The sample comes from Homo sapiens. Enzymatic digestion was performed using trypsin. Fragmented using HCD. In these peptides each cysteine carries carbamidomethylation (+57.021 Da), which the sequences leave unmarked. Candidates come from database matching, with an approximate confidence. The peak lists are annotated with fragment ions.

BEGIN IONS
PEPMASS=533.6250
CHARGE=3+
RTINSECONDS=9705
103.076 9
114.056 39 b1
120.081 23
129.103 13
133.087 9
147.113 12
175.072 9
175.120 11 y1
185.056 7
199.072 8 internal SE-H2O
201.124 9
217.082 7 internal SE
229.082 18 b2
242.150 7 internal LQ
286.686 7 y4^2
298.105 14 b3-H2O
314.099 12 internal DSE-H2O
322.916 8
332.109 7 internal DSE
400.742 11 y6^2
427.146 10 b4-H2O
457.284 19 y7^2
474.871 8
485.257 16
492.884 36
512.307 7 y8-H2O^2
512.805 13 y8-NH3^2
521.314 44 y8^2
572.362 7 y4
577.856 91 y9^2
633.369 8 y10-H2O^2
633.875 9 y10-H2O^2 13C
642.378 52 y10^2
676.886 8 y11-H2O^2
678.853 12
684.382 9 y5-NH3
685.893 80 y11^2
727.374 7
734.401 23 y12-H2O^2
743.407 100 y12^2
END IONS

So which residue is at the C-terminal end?
Arginine, written R.

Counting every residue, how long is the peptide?
Residue count: 13.

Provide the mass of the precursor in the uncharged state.
Computed: 1597.853 Da. Method: (m/z − 1.00728) × 3.

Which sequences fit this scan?
(ac)-ADSELQLVEQRIR
Conf.: near certain

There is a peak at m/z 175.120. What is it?
The signal at m/z 175.120 is annotated y1: the last residue (R), charge 1+.

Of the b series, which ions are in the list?
b1 and b2.